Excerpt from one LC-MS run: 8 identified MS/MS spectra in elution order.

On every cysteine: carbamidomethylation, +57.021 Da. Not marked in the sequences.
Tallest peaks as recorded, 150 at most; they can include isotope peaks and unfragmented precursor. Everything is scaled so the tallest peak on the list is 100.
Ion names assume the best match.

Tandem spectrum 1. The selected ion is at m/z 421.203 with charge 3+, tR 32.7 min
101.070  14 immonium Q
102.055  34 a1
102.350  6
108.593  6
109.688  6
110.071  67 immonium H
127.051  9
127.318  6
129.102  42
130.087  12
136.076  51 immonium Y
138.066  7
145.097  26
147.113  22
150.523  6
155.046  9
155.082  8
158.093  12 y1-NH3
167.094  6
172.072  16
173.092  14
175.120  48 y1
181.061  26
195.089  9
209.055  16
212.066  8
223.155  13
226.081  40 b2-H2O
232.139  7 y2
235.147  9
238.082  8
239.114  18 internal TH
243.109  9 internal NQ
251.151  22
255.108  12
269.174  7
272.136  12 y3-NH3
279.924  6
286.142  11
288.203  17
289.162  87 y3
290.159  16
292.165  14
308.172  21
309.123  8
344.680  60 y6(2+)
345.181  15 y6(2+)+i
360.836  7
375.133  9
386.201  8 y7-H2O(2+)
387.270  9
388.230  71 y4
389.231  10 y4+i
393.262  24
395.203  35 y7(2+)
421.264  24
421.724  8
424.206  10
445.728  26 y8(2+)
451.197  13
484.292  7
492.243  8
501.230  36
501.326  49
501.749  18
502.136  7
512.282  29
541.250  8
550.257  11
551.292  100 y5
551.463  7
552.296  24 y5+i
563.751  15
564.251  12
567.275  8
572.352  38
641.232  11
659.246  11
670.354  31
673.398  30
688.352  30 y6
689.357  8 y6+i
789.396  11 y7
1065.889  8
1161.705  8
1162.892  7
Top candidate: ENQTTHYVGGR
ID confidence: 99%
Organism: Saccharomyces cerevisiae

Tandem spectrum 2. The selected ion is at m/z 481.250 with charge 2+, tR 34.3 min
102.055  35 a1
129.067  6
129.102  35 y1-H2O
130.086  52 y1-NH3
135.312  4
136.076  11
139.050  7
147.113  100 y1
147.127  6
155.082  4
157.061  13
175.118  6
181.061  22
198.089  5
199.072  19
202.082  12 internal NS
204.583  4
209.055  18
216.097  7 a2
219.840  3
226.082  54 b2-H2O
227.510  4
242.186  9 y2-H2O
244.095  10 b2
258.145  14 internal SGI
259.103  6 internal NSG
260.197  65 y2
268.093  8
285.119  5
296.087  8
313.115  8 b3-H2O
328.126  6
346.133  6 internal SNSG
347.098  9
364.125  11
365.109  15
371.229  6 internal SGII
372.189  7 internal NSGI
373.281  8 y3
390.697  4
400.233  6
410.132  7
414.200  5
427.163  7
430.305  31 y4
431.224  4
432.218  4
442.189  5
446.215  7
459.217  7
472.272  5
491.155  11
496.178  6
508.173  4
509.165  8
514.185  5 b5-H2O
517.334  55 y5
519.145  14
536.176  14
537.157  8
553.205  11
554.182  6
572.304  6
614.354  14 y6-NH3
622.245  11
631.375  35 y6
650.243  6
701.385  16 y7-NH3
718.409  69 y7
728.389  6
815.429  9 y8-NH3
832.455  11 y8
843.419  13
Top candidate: ENSNSGIIK
ID confidence: 99%
Organism: Saccharomyces cerevisiae

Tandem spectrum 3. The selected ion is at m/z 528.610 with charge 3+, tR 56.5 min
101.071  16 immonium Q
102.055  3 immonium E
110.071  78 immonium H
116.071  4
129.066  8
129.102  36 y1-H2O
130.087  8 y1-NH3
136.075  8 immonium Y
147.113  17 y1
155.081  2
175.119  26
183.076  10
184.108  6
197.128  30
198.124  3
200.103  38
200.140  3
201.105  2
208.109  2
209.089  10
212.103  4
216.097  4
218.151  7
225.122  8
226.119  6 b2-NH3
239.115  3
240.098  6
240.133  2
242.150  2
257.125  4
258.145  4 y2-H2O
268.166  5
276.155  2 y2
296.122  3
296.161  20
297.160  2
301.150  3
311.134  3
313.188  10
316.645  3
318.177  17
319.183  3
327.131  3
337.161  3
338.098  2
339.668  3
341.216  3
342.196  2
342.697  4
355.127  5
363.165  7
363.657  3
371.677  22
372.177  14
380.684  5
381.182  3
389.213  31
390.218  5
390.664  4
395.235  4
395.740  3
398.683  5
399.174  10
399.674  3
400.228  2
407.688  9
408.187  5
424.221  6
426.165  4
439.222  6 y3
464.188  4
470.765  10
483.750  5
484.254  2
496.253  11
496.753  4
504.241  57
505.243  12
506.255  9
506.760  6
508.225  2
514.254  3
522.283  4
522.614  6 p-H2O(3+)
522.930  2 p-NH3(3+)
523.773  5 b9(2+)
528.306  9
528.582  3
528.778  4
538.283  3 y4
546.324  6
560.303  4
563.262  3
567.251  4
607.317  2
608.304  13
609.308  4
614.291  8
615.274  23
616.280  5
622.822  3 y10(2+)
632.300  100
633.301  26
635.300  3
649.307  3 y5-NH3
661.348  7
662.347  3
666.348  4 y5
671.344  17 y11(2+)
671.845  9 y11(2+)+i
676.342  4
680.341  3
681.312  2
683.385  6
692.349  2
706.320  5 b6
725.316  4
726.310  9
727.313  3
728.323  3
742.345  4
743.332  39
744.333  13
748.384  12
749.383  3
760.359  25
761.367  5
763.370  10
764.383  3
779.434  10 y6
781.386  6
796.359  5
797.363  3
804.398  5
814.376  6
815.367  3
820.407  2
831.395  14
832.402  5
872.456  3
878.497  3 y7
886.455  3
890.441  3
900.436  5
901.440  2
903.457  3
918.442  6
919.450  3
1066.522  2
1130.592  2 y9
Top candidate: NKPNDHVLQVYEK
ID confidence: 99%
Organism: Saccharomyces cerevisiae

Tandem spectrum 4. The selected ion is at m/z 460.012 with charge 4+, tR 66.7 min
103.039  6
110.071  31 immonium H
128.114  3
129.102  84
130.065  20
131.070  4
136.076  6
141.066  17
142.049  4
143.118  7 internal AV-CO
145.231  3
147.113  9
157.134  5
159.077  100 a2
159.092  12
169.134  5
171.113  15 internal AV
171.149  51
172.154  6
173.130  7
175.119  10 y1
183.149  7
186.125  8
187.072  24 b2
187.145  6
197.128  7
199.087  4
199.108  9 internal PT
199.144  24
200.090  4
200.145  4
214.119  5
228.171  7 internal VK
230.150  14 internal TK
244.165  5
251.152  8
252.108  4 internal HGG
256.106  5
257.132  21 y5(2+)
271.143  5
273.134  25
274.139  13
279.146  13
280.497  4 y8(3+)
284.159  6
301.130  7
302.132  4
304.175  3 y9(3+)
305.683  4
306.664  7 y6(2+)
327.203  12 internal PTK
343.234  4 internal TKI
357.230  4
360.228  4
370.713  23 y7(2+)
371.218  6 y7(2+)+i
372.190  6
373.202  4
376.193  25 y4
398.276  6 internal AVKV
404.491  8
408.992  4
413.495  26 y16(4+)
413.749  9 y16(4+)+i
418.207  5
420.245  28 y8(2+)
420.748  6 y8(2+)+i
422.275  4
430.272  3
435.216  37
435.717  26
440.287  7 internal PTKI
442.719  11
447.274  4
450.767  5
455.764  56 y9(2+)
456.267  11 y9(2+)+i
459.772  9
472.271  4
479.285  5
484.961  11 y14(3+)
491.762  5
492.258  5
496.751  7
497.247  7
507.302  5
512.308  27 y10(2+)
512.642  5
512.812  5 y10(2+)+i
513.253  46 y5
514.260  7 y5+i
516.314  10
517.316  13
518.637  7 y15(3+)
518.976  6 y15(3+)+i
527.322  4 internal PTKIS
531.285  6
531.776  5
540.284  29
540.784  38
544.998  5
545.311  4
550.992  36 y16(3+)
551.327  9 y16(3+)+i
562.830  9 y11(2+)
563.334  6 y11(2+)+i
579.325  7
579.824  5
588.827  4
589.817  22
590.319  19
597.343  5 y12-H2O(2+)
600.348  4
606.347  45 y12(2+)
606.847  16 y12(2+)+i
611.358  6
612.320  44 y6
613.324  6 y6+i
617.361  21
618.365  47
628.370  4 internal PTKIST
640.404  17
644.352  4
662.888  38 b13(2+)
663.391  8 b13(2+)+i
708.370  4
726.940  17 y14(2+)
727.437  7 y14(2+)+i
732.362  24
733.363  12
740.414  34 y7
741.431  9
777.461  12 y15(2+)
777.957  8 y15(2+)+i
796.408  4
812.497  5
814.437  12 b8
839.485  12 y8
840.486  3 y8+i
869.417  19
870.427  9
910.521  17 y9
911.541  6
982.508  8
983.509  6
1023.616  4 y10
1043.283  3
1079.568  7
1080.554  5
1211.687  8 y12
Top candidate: DAPTKISTLAVKVHGGSR
ID confidence: 99%
Organism: Saccharomyces cerevisiae
Probably co-isolated: VVVPLHNSINER [z=3] - 199.144: b2, 418.207: y3, 531.285: y4, 732.362: y6, 869.417: y7, 982.508: y8

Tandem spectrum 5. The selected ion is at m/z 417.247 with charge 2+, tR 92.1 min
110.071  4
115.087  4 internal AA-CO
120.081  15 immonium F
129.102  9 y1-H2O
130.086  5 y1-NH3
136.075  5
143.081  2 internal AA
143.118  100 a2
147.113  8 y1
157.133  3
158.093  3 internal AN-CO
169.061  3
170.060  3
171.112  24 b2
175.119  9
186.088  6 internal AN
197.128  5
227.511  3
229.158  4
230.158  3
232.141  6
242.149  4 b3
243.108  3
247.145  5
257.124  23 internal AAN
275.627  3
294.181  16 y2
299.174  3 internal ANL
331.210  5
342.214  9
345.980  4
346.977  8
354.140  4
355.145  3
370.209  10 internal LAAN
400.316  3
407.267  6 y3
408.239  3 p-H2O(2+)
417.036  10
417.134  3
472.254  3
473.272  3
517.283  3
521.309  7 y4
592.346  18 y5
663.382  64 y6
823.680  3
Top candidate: GLAANLFK
ID confidence: 99%
Organism: Saccharomyces cerevisiae

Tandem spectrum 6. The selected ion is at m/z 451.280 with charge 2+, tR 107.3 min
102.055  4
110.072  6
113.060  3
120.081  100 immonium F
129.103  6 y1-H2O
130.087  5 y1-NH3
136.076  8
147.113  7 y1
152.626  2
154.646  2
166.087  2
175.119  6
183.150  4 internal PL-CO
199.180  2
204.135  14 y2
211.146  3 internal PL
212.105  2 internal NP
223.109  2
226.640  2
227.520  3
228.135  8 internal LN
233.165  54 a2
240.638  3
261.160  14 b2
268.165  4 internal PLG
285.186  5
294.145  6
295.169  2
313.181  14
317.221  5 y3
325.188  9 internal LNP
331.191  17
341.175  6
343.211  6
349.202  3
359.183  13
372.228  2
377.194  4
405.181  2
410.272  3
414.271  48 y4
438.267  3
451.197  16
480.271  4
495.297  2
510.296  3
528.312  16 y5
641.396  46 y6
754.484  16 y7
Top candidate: FLLNPLGK
ID confidence: 99%
Organism: Saccharomyces cerevisiae

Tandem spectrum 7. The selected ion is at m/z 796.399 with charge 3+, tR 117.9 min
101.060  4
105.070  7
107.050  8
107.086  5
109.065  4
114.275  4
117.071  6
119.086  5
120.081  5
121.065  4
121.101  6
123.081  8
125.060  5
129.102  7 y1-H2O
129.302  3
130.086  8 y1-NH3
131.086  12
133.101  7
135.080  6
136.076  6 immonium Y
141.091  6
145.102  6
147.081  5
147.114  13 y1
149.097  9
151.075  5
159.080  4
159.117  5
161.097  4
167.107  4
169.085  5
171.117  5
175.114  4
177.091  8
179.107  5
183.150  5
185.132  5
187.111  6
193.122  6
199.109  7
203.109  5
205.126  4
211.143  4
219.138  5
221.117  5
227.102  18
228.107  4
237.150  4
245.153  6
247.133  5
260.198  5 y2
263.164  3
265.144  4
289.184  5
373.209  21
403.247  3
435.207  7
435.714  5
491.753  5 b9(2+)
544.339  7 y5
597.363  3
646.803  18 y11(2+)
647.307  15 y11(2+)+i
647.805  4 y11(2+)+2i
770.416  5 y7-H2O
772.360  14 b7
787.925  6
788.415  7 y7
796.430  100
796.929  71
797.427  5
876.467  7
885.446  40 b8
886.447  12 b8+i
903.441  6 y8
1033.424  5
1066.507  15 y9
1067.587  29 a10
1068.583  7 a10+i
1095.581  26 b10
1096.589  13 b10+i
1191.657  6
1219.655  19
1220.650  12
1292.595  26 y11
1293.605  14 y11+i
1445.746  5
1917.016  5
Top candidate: DGNLRTDIPIPEYDEDGNLLK
ID confidence: 99%
Organism: Saccharomyces cerevisiae

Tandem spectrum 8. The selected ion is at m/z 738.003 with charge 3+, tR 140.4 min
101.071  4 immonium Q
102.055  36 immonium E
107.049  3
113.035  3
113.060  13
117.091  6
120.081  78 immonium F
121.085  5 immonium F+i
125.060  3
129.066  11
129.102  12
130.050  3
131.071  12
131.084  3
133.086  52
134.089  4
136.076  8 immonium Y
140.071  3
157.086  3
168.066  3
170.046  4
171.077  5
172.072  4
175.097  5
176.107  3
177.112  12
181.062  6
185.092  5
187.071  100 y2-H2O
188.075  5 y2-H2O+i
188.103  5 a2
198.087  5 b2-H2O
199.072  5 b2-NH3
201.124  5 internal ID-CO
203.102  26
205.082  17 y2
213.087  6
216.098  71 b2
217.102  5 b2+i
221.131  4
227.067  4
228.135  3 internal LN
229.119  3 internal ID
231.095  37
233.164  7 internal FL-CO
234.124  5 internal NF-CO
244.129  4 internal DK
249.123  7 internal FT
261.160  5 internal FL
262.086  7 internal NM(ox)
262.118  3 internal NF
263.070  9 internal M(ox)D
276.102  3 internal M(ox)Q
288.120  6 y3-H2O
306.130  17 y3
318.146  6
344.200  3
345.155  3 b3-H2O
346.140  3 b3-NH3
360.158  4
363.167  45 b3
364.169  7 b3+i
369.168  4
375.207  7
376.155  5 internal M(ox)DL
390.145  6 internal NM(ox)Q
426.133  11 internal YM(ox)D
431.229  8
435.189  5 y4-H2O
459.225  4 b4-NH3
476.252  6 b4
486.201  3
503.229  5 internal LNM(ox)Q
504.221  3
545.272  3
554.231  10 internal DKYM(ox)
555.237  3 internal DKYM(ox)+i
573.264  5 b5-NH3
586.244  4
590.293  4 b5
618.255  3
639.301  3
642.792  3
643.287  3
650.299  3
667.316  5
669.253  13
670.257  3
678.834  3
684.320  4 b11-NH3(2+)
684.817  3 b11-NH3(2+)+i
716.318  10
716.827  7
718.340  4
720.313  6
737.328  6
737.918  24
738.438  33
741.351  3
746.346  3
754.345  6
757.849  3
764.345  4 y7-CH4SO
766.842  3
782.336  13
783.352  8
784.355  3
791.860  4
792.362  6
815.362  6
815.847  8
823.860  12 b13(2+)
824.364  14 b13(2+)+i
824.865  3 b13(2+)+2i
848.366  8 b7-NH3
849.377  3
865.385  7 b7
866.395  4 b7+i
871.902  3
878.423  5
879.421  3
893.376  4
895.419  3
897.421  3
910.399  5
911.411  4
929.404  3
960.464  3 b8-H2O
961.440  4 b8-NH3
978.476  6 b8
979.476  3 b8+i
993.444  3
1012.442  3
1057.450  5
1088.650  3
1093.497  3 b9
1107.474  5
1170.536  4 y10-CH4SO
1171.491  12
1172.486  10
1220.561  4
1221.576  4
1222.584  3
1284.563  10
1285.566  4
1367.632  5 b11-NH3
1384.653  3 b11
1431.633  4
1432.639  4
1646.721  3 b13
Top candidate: TNFLNM(ox)QIDKYM(ox)DLFTEG
ID confidence: 99%
Organism: Saccharomyces cerevisiae

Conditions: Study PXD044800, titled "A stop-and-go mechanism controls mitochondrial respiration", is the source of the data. The sample comes from Saccharomyces cerevisiae. Sample details: material: mitochondria. Peptides were generated by digestion with trypsin. Instrument for these spectra: Orbitrap Exploris 480.